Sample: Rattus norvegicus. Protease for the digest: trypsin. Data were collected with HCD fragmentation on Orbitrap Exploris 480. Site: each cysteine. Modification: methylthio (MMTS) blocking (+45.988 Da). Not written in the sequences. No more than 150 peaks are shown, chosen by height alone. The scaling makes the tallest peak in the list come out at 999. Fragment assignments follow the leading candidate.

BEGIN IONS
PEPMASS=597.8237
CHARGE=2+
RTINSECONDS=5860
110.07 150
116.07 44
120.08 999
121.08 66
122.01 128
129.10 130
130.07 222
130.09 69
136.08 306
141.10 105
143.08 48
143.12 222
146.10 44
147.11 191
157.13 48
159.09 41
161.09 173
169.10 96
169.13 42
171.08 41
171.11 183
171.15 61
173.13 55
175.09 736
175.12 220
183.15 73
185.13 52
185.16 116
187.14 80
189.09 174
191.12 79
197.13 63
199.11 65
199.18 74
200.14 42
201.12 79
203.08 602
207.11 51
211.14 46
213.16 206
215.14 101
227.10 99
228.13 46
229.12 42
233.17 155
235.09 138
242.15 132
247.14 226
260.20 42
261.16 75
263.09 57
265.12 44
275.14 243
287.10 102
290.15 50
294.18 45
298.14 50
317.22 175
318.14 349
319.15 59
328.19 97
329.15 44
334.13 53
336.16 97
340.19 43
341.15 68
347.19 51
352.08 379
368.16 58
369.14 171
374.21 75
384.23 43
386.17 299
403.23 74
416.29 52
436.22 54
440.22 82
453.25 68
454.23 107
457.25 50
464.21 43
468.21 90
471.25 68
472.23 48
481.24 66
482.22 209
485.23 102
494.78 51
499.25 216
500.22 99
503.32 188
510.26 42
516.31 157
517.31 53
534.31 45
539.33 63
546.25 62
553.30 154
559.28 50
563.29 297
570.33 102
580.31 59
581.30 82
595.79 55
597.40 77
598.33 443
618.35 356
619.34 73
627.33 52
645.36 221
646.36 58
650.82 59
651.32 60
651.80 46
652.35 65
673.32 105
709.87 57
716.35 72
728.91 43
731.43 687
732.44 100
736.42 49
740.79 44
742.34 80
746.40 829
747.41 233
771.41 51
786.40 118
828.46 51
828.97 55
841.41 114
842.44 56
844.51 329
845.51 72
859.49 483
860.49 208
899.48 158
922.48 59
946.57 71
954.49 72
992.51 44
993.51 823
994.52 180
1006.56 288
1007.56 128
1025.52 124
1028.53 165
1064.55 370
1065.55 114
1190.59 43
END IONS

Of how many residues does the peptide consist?
A total of 10 residues.

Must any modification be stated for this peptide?
None.

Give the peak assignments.
120.08: imm(F) | 121.08: imm(F) iso1 | 161.09: a_2 | 171.08: b_2-H2O | 175.12: y_1 | 189.09: b_2 | 290.15: y_2 | 318.14: b_3-H2O | 319.15: b_3-H2O iso1 | 336.16: b_3 | 403.23: y_3 | 494.78: y_8-H2O^2 | 516.31: y_4 | 517.31: y_4 iso1 | 645.36: y_5 | 646.36: y_5 iso1 | 746.40: y_6 | 747.41: y_6 iso1 | 859.49: y_7 | 860.49: y_7 iso1 | 1006.56: y_8 | 1007.56: y_8 iso1

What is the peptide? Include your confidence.
TSFLTELIDR
Estimated probability: 99%